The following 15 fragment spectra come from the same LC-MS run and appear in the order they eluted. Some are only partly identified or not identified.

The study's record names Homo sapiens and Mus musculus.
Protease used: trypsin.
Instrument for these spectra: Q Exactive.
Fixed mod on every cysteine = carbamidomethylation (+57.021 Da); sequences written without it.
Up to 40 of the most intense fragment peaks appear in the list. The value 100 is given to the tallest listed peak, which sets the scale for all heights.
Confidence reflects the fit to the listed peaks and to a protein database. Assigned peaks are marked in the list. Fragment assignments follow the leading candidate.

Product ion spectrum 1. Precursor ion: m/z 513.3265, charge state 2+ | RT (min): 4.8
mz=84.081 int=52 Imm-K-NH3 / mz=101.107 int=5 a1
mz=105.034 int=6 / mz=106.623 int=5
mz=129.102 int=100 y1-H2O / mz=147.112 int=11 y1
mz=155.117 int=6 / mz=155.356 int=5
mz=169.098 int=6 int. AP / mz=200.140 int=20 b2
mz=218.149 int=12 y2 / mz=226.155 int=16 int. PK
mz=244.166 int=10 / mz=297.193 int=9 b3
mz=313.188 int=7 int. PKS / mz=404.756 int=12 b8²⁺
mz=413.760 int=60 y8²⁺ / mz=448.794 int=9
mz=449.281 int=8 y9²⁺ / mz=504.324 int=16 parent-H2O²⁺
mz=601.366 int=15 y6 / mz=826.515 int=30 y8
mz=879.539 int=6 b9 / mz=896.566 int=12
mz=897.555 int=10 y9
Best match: KAPKSPAKAK
Reliability: confident, 99%
Next best: -
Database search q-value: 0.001

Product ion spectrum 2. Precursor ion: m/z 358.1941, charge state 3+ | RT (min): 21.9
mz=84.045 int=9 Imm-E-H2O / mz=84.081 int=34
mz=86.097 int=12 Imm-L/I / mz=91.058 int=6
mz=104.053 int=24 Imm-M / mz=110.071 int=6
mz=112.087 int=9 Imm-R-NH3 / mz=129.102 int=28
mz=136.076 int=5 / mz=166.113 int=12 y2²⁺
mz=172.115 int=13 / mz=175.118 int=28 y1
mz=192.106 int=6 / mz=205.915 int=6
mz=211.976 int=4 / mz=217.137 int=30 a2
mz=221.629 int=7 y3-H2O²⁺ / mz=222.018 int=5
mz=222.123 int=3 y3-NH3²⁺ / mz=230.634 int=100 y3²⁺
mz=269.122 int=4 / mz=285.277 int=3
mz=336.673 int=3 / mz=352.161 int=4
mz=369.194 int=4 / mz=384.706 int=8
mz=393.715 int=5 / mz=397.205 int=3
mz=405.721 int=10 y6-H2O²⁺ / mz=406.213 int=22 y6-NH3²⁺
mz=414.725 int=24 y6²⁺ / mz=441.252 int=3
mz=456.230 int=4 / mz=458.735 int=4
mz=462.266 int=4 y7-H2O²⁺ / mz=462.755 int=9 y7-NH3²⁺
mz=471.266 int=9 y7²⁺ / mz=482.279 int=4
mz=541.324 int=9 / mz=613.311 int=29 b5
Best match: MLPRDERR
Reliability: confident, 98%
Next best: -
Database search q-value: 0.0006

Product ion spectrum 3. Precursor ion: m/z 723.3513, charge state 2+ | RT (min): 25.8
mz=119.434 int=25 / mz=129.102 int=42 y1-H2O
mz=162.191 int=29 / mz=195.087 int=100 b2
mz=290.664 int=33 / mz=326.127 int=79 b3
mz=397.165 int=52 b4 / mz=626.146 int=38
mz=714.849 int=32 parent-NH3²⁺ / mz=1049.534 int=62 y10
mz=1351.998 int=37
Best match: GHMAPAGNNKFSSK
Reliability: possible, 60%
Next best: -

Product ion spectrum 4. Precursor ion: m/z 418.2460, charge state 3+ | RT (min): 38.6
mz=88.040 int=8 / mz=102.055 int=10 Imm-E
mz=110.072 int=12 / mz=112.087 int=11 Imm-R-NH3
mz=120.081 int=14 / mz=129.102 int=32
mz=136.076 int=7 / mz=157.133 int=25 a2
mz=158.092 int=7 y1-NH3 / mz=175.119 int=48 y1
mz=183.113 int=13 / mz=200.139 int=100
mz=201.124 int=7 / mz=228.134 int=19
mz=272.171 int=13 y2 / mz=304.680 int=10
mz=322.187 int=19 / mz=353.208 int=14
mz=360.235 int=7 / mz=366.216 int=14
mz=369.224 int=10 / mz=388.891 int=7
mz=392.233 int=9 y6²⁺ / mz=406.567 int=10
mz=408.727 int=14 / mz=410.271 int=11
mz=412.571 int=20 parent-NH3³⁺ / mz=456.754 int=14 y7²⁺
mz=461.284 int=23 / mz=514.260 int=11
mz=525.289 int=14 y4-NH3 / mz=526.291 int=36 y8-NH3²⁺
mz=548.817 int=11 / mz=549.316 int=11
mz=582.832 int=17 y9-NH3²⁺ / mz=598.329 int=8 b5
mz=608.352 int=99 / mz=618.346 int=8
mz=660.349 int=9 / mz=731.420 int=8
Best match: ALREQLNRPR
Reliability: confident, 99%
Next best: -
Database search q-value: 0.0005

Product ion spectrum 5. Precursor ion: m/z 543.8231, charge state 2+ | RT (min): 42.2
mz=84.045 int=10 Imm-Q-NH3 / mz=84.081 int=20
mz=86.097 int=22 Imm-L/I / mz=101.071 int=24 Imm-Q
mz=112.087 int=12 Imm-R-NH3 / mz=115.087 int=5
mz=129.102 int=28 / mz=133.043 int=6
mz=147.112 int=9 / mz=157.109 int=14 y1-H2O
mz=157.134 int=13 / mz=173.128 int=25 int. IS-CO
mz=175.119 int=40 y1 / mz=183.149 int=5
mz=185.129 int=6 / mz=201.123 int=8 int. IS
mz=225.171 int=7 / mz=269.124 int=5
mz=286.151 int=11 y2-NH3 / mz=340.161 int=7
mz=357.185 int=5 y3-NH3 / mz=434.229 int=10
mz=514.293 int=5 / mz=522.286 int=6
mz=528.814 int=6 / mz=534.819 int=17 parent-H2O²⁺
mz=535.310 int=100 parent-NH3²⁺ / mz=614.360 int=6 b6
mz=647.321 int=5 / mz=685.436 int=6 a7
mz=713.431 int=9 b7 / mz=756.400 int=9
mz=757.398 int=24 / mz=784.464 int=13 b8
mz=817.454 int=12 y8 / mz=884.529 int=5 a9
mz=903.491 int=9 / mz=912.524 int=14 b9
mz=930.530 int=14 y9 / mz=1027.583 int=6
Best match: RISAVSVAQR
Reliability: confident, 99%
Next best: -
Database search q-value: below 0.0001

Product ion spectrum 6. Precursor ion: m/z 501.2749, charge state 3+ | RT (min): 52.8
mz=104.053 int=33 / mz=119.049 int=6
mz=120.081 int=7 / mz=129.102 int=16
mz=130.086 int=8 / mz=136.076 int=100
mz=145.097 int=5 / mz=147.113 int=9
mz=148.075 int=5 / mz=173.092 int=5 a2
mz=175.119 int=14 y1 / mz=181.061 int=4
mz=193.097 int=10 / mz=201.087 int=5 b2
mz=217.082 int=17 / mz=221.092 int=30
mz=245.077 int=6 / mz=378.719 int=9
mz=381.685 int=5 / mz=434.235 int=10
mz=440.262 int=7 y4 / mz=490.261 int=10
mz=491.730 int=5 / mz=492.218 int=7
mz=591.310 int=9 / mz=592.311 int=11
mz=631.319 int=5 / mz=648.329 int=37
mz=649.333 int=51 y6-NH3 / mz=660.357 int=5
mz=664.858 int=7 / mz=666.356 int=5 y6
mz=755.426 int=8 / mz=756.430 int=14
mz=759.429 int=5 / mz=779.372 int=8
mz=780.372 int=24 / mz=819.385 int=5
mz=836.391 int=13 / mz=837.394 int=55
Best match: AEVLGHKTPEPAPR
Reliability: probable, 90%
Next best: -
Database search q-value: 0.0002

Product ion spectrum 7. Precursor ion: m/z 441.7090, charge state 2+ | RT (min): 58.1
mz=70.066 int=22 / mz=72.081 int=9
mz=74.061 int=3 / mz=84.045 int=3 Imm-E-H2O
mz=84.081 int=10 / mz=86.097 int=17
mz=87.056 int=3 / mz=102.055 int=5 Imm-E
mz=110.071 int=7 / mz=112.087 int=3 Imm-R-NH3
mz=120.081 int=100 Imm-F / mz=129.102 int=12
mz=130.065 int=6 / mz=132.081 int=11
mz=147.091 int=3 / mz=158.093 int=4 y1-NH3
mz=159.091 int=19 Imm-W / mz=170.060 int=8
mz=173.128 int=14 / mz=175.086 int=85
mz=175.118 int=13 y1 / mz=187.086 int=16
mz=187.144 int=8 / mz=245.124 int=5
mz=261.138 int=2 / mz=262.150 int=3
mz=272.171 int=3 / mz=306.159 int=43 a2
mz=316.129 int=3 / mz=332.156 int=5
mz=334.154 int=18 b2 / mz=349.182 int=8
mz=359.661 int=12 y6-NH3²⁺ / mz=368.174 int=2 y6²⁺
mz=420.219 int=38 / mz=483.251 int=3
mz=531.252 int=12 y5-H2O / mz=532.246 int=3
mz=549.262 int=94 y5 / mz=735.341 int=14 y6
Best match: FWSSAER
Reliability: likely, 80%
Next best: -

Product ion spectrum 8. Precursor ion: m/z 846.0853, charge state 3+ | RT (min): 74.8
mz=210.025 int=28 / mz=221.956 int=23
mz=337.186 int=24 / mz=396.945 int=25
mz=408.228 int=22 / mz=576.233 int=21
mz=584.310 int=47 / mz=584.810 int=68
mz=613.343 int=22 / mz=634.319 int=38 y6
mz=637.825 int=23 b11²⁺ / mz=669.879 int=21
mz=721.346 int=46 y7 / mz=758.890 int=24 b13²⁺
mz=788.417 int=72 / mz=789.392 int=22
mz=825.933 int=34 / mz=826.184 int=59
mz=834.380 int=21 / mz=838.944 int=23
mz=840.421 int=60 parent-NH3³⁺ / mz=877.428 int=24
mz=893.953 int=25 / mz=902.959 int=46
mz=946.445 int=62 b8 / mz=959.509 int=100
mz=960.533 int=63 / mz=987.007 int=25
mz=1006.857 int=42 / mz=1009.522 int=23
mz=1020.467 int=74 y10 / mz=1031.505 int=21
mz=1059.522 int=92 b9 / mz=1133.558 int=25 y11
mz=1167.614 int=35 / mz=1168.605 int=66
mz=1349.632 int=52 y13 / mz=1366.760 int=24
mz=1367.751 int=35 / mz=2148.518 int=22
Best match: TRMQNDSILKSELGNQSPSTSSR
Reliability: probable, 90%
Next best: -
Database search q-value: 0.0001

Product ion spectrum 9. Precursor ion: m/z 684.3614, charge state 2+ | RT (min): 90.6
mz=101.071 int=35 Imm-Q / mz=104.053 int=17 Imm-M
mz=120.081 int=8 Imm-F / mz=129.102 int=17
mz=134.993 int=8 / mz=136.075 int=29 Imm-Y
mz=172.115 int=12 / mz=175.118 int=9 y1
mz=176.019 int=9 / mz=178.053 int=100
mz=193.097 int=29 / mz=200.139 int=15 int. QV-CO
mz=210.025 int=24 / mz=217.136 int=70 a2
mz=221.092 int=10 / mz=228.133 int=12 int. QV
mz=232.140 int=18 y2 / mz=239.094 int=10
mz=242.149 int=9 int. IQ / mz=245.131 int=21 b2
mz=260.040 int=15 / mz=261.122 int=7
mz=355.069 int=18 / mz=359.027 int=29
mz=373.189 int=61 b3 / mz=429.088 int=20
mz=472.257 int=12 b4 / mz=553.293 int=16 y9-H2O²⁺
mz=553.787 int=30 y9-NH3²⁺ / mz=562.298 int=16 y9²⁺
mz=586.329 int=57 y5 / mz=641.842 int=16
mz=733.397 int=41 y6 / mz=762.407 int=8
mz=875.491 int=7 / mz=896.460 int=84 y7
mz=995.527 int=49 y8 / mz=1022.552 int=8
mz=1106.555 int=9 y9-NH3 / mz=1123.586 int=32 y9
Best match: MIQVYFPKEGR
Reliability: confident, 99%
Next best: -
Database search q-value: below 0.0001

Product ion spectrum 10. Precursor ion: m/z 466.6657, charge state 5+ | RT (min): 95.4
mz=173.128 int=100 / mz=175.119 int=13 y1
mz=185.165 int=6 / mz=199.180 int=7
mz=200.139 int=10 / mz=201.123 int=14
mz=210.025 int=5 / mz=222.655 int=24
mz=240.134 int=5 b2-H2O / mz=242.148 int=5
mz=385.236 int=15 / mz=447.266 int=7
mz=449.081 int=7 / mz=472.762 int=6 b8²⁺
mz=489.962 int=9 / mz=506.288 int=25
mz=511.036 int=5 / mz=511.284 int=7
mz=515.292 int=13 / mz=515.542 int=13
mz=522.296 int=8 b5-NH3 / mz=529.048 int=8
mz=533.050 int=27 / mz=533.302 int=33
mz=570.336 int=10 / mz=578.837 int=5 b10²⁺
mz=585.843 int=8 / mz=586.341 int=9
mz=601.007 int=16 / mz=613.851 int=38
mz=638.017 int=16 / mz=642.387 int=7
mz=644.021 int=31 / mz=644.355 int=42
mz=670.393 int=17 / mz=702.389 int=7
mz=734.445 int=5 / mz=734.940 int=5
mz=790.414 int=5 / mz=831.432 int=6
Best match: EKLAPLYELVKEVPCASVKR
Reliability: possible, 60%
Next best: -

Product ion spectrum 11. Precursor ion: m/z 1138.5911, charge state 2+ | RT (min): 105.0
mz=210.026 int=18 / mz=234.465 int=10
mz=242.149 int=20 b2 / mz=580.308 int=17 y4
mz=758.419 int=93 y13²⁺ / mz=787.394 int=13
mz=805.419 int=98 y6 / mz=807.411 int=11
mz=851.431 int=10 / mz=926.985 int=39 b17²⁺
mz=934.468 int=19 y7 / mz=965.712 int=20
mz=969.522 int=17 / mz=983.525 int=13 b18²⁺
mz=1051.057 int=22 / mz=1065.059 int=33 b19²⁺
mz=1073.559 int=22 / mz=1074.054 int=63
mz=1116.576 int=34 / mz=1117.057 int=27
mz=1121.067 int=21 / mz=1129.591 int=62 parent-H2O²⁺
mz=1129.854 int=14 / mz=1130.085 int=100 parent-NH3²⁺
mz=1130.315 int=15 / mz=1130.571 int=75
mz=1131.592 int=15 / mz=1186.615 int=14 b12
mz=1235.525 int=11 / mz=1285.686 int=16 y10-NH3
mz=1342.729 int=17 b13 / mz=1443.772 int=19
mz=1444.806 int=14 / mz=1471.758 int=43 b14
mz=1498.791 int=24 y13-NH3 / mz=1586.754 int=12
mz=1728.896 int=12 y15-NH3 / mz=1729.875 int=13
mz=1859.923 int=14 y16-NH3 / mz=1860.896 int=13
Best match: LQSAMTEGGVVLREPQRIYE
Reliability: probable, 90%
Next best: -
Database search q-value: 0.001

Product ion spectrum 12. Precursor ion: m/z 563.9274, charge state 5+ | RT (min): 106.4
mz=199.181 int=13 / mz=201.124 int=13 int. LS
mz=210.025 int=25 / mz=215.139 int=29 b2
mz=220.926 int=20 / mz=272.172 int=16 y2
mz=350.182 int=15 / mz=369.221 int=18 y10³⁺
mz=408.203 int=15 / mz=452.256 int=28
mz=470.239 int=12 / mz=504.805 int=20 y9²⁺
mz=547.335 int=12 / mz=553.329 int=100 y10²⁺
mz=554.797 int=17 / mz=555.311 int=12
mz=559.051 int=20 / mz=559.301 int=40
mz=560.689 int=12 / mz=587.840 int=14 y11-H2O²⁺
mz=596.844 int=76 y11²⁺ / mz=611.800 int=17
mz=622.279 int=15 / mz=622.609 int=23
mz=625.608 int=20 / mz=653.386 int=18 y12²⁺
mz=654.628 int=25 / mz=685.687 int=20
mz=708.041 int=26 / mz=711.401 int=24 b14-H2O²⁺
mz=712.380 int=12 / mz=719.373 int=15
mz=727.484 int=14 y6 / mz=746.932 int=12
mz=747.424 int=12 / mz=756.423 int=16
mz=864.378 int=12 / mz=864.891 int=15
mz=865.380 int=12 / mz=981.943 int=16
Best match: TILDKVKLDSPAGTALSPSGHTKLLPR
Reliability: probable, 90%
Next best: -
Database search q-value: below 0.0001

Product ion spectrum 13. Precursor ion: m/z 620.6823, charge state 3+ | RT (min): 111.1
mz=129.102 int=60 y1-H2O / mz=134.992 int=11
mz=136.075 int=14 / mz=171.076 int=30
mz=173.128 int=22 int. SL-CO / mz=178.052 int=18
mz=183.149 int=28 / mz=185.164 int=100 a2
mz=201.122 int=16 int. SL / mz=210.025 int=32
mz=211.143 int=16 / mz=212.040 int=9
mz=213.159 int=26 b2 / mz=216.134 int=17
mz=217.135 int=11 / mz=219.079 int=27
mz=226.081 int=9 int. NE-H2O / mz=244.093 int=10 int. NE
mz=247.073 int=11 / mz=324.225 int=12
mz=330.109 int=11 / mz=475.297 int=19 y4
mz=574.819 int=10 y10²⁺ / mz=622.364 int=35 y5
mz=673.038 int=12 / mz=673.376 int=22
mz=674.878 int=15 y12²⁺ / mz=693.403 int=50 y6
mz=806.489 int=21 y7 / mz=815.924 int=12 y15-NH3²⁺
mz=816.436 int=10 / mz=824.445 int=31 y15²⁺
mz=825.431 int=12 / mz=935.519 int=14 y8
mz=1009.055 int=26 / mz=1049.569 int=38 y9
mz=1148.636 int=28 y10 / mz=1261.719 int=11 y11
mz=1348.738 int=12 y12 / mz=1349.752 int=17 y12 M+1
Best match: VIGNQSLVNELAFTARK
Reliability: confident, 99%
Next best: -
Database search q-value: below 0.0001

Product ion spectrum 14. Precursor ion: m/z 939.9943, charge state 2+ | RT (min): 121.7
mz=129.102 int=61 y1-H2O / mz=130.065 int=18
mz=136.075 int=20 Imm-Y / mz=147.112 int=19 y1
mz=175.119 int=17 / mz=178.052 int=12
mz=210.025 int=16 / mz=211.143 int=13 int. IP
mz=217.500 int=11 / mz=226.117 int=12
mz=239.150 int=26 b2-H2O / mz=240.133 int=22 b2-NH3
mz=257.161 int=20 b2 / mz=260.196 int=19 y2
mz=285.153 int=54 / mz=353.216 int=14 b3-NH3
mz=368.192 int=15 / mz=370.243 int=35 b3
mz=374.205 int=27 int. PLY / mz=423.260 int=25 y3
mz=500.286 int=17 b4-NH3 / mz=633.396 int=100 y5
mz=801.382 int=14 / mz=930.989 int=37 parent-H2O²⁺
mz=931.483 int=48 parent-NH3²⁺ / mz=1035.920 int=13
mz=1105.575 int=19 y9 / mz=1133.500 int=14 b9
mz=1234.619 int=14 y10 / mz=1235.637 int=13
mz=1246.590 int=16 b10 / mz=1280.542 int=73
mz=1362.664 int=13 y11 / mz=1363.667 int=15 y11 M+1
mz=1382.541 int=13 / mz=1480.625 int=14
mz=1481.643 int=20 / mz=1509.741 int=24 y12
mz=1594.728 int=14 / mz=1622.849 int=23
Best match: QKLFQEDDEIPLYLK
Reliability: confident, 99%
Next best: -
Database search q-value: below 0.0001

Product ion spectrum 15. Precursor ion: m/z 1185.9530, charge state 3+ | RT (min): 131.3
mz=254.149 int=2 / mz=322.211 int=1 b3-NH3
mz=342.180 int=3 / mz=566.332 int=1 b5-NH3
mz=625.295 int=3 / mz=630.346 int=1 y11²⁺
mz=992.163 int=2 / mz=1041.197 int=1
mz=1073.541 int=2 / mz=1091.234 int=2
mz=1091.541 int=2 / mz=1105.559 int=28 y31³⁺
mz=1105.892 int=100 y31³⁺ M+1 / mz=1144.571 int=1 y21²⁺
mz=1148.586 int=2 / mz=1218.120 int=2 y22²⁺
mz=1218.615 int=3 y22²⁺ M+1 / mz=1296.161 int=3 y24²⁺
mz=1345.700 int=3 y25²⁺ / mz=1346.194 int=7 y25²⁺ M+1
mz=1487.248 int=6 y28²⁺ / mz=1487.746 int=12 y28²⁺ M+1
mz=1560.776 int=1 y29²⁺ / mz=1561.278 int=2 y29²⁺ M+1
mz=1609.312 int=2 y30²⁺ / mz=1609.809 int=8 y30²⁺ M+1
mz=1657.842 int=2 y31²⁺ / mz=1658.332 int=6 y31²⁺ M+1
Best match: LKPPFPADVGVFGCPTTVANVETVAVSPTICRR
Reliability: probable, 90%
Next best: -
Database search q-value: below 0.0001